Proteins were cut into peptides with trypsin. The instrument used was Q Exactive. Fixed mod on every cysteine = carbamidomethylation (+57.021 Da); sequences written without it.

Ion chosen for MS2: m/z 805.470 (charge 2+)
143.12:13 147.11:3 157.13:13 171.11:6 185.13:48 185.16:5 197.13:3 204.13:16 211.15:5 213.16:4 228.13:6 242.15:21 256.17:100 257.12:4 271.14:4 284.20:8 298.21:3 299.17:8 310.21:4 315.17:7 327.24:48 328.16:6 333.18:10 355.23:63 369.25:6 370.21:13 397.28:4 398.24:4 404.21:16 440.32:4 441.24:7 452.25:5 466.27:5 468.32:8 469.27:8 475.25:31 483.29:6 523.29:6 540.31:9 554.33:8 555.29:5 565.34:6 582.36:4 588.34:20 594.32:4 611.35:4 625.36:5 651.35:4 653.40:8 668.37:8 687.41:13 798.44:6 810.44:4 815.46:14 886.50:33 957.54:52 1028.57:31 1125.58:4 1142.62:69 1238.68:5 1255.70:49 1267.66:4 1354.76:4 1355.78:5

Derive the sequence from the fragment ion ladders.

The precursor at m/z 805.470 with charge 2+ has a neutral mass of 1608.925 Da.

For the y series, read from the C-terminus and start from water plus a proton (19.018):
y1 147.11: +128.09 = K
y2 204.13: +57.02 = G
y3 333.18: +129.05 = E
y4 404.21: +71.03 = A
y5 475.25: +71.04 = A
y6 588.34: +113.09 = L/I
y7 687.41: +99.07 = V
y8 815.46: +128.05 = Q
y9 886.50: +71.04 = A
y10 957.54: +71.04 = A
y11 1028.57: +71.03 = A
y12 1142.62: +114.05 = N
y13 1255.70: +113.08 = L/I
From the last y ion to the whole peptide (MH+): 354.23 = residues left unassigned

b series, N-terminal residue first, counted from a proton (1.007):
b2 185.13: +184.12 = a mass that would fit A + L/I
b3 256.17: +71.04 = A
b4 355.23: +99.06 = V
b5 468.32: +113.09 = L/I
b6 582.36: +114.04 = N
b7 653.40: +71.04 = A

That gives {184.12}AVLNAAAQVLAAEGK; these steps do not settle the rest. I and L are not distinguished.

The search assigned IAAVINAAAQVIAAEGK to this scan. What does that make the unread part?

IA weighs 184.121, for the gap of 184.12.
Total: 1608.920 Da calculated, 1608.925 Da from the precursor.

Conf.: 99%
Matched peaks: 143.12 -> int. AV-CO, 147.11 -> y1, 157.13 -> a2, 171.11 -> int. AV, 185.13 -> b2, 185.16 -> int. VI-CO, 204.13 -> y2, 213.16 -> int. VI, 228.13 -> int. IN, 242.15 -> int. AAV, 256.17 -> b3, 257.12 -> int. NAA, 271.14 -> int. AAQ, 284.20 -> int. AVI, 299.17 -> int. INA, 315.17 -> y3-H2O, 327.24 -> a4, 328.16 -> int. NAAA, 333.18 -> y3, 355.23 -> b4, 370.21 -> int. INAA, 398.24 -> int. AVIN, 404.21 -> y4, 440.32 -> a5, 468.32 -> b5, 475.25 -> y5, 582.36 -> b6, 588.34 -> y6, 653.40 -> b7, 687.41 -> y7, 798.44 -> y8-NH3, 815.46 -> y8, 886.50 -> y9, 957.54 -> y10, 1028.57 -> y11, 1125.58 -> y12-NH3, 1142.62 -> y12, 1238.68 -> y13-NH3, 1255.70 -> y13